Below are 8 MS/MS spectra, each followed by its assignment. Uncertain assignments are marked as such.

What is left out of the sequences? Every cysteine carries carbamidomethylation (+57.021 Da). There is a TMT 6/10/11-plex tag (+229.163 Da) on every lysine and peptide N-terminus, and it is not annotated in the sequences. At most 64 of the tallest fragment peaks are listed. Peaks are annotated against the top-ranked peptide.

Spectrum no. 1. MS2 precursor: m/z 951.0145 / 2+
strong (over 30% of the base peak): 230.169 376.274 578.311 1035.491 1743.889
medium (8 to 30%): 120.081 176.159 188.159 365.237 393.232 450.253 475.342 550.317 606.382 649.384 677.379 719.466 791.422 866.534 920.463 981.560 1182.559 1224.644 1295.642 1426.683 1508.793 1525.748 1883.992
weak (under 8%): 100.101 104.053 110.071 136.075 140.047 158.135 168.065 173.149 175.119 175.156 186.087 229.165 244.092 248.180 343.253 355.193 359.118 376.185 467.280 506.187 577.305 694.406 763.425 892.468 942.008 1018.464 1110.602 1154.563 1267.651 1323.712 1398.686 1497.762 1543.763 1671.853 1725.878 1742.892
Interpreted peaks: {"immonium M": 104.053, "immonium F": 120.081, "immonium Y": 136.075, "internal GQ": 186.087, "whole tag": 230.169, "internal NE": 244.092, "internal NED": 359.118, "a1": 365.237, "internal DFL": 376.185, "y1": 376.274, "b1": 393.232, "b2": 450.253, "y2": 475.342, "internal NEDF": 506.187, "a3": 550.317, "b3": 578.311, "y3": 606.382, "a4": 649.384, "b4": 677.379, "y4": 719.466, "a5": 763.425, "b5": 791.422, "y5": 866.534, "a6": 892.468, "b6": 920.463, "precursor-H2O(2+)": 942.008, "y6": 981.560, "b7-NH3": 1018.464, "b7": 1035.491, "y7": 1110.602, "a8": 1154.563, "b8": 1182.559, "y8": 1224.644, "a9": 1267.651, "b9": 1295.642, "y9": 1323.712, "a10": 1398.686, "b10": 1426.683, "a11": 1497.762, "y11": 1508.793, "b11": 1525.748}
Suggested sequence: YGQVNEDFLMVK (confidence 0.99)
Elemental formula: C81[13C]8H139N17[15N]2O24S
Theoretical neutral mass: 1900.0170 Da
Precursor neutral mass: 1900.014 Da
Specificity: one end was not made by the enzyme

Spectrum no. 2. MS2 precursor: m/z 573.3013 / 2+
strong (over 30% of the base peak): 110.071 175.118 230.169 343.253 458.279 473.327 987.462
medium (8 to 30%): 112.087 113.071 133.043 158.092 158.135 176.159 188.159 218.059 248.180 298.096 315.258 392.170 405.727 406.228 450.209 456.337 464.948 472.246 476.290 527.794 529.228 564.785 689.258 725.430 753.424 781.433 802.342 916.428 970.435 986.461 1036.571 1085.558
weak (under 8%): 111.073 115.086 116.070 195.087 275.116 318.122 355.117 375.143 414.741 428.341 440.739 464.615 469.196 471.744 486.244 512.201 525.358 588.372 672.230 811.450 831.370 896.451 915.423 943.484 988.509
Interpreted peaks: {"immonium H": 110.071, "immonium R-NH3": 112.087, "immonium C(cam)": 133.043, "y1-NH3": 158.092, "y1": 175.118, "whole tag": 230.169, "a1": 315.258, "y2-NH3": 318.122, "b1": 343.253, "internal CHG": 355.117, "y3-NH3": 375.143, "y3": 392.170, "b5(2+)": 405.727, "b5(2+) isotope": 406.228, "a2": 428.341, "b2": 456.337, "y4-NH3": 512.201, "y4": 529.228, "a3": 588.372, "y5-NH3": 672.230, "y5": 689.258, "a4": 725.430, "b4": 753.424, "y6": 802.342}
Suggested sequence: LICHGCR via the M+1 peak (confidence 0.99)
Elemental formula: C44[13C]4H82N15[15N]O12S2
Theoretical neutral mass: 1143.5844 Da
Precursor neutral mass: 1144.588 Da (M+1 peak)

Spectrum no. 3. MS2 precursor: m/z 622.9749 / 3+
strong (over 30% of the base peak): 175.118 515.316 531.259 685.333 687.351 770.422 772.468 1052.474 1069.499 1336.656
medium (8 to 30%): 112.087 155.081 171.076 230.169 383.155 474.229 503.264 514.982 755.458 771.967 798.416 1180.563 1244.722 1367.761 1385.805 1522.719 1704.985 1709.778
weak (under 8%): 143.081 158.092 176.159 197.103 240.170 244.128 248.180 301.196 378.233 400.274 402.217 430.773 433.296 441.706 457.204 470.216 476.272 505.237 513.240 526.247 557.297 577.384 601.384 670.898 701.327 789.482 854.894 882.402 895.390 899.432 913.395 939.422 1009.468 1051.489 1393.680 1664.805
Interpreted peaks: {"immonium R-NH3": 112.087, "internal P(+15.99)G-CO": 143.081, "internal PG": 155.081, "y1-NH3": 158.092, "internal P(+15.99)G": 171.076, "y1": 175.118, "whole tag": 230.169, "internal P(+15.99)GPD": 383.155, "b2": 402.217, "y8-NH3(2+)": 441.706, "y4-NH3": 457.204, "y9-NH3(2+)": 470.216, "y4": 474.229, "a3": 503.264, "y10-H2O(2+)": 526.247, "b3": 531.259, "b5": 685.333, "y6": 687.351, "a6": 770.422, "b6": 798.416, "y8-NH3": 882.402, "y8": 899.432, "y9-NH3": 939.422, "y10-H2O": 1051.489, "y10-NH3": 1052.474, "y10": 1069.499, "b10": 1180.563, "y13": 1336.656, "b12": 1393.680, "y15": 1522.719}
Suggested sequence: DGEPGIP(+15.99)GPDGRP(+15.99)GER (confidence 0.75)
Precursor neutral mass: 1865.903 Da

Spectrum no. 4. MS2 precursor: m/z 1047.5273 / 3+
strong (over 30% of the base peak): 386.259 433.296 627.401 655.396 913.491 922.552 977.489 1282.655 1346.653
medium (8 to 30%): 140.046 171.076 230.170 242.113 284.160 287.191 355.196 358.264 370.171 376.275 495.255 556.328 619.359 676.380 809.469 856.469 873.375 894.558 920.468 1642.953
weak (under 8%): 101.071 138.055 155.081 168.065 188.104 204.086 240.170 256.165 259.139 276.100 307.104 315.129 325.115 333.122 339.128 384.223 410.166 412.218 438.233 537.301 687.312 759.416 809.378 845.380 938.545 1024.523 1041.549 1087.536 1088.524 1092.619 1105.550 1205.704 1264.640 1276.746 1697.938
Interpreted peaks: {"immonium Q": 101.071, "internal PG": 155.081, "internal P(+15.99)G": 171.076, "whole tag": 230.170, "internal P(+15.99)GA": 242.113, "internal M(+15.99)Q": 276.100, "internal GIP(+15.99)": 284.160, "b1": 287.191, "internal QGE": 315.129, "internal GM(+15.99)Q": 333.122, "internal P(+15.99)GLA": 355.196, "a2": 358.264, "internal P(+15.99)GAQ": 370.171, "y1": 376.275, "b2": 386.259, "internal P(+15.99)GLAG": 412.218, "y2": 433.296, "internal PGIP(+15.99)G": 438.233, "internal P(+15.99)GVPGI": 537.301, "b4": 556.328, "y4": 619.359, "a5": 627.401, "b5": 655.396, "y5": 676.380, "y6-CH4SO": 759.416, "b7": 809.469, "y7-CH4SO": 856.469, "a8": 894.558, "y8-CH4SO": 913.491, "y7": 920.468, "b8": 922.552, "y8": 977.489, "y9-CH4SO": 1041.549, "y9-H2O": 1087.536, "y9-NH3": 1088.524, "b10": 1092.619, "y9": 1105.550, "b11": 1205.704, "b12": 1276.746, "y12-CH4SO": 1282.655, "y12": 1346.653}
Suggested sequence: GVP(+15.99)GVPGIP(+15.99)GLAGM(+15.99)QGEP(+15.99)GAQGPM(+15.99)GADGK (confidence 0.50); GVP(+15.99)GVPGIP(+15.99)GLAGM(+15.99)QGEP(+15.99)GAQGP(+15.99)MGADGK (confidence 0.20)
The doubt is over which residue is modified.
Precursor neutral mass: 3139.560 Da

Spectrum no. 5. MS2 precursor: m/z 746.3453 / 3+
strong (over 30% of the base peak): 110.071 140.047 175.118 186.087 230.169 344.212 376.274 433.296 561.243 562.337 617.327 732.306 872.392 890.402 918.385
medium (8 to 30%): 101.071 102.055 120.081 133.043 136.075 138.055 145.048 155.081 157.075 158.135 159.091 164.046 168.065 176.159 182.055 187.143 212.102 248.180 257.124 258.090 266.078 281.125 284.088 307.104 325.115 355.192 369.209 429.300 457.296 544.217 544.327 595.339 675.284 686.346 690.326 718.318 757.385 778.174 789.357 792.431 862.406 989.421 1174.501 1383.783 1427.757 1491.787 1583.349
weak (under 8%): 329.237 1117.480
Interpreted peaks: {"immonium Q": 101.071, "immonium E": 102.055, "immonium C(cam)": 133.043, "immonium W": 159.091, "y1": 175.118, "whole tag": 230.169, "internal GQA": 257.124, "y4(2+)": 281.125, "b1": 344.212, "a2": 429.300, "b2": 457.296, "y4-NH3": 544.217, "y4": 561.243, "b3": 617.327, "y5": 675.284, "y6": 732.306, "y7": 918.385, "y8": 989.421, "y9": 1117.480, "y10": 1174.501}
Suggested sequence: NLCCATIGQAWGNPCER via the M+1 peak (confidence 0.99)
Elemental formula: C89[13C]4H147N28[15N]O29S3
Theoretical neutral mass: 2235.0186 Da
Precursor neutral mass: 2236.014 Da (M+1 peak)

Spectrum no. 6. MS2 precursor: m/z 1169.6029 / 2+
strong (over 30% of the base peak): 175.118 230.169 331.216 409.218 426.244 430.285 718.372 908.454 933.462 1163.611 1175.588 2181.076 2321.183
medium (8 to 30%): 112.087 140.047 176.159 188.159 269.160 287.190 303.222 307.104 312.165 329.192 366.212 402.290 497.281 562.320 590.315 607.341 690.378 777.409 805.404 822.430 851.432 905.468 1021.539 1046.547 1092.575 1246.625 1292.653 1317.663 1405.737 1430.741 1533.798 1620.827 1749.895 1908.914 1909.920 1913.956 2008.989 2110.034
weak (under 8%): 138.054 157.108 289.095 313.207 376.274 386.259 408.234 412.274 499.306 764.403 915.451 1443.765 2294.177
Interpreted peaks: {"immonium R-NH3": 112.087, "y1-H2O": 157.108, "y1": 175.118, "whole tag": 230.169, "internal CQ": 289.095, "a1": 303.222, "y3-NH3": 312.165, "y3": 329.192, "b1": 331.216, "a2": 402.290, "b2-H2O": 412.274, "b2": 430.285, "a3": 562.320, "b3": 590.315, "a4": 690.378, "b4": 718.372, "a5": 777.409, "b5": 805.404, "y9": 851.432, "a6": 905.468, "y10": 908.454, "b6-H2O": 915.451, "b6": 933.462, "y11": 1021.539, "b7": 1046.547, "y12": 1092.575, "y13": 1163.611, "b8": 1175.588, "b9": 1246.625, "y14": 1292.653, "b10": 1317.663, "y15": 1405.737, "b11": 1430.741, "y16": 1533.798, "y17": 1620.827, "y19": 1908.914}
Suggested sequence: TVCQSQLEAALGPD(-18.01)GIASPGR (confidence 0.75); TVCQSQLEAALGPDGIAS(-18.01)PGR (confidence 0.05)
The doubt is over which residue is modified.
Precursor neutral mass: 2337.191 Da

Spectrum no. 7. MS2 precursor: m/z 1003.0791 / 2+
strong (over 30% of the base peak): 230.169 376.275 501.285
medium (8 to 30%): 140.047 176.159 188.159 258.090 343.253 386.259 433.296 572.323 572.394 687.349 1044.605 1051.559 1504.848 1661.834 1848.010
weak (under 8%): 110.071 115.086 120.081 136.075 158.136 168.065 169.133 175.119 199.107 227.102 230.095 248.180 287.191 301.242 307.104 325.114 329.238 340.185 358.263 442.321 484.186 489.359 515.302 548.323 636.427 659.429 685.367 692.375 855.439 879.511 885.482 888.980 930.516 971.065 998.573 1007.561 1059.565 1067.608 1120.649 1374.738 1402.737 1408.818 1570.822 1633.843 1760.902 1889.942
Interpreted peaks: {"whole tag": 230.169, "b1": 343.253, "y1-H2O": 358.263, "y1": 376.275, "b2": 442.321, "y3": 572.394, "y4": 659.429, "b6": 930.516, "b7": 1059.565}
Suggested sequence: IVMLEDEVSTSPVK (confidence 0.55); GTLMSPVKSRMPSR (confidence 0.05)
Different peptides fit this precursor.
Precursor neutral mass: 2004.144 Da

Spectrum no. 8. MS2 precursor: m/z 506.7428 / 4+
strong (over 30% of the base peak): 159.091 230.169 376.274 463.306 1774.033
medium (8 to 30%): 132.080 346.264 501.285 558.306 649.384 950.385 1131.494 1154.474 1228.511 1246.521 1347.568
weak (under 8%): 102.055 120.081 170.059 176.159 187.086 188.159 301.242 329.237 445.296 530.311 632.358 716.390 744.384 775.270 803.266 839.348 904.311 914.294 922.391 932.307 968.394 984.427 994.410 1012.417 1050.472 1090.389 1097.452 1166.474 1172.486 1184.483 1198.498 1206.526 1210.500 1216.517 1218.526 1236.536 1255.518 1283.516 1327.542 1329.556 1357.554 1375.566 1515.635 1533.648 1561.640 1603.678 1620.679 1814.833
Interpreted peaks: {"immonium E": 102.055, "immonium F": 120.081, "immonium W": 159.091, "whole tag": 230.169, "a1": 301.242, "b1": 329.237, "y1": 376.274, "y2-H2O": 445.296, "y2": 463.306, "b3": 501.285, "a4": 530.311, "b4": 558.306, "y3-NH3": 632.358, "y3": 649.384, "a5": 716.390, "b5": 744.384, "y12-H2O(2+)": 839.348, "a7": 984.427, "b7-H2O": 994.410, "b7": 1012.417, "a9": 1218.526, "b9-H2O": 1228.511, "b9": 1246.521, "a10": 1347.568, "b10-H2O": 1357.554, "b10": 1375.566, "a11": 1533.648, "b11": 1561.640}
Suggested sequence: VDGGWTEFSEWSK + a calcium ion in place of two protons (+37.947 Da) (site open) (confidence 0.90)
Precursor neutral mass: 2022.942 Da

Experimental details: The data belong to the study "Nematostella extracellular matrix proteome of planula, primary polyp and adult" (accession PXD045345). The sample material stems from Nematostella vectensis. The protease here was trypsin. Tandem mass spectra were obtained on Q Exactive.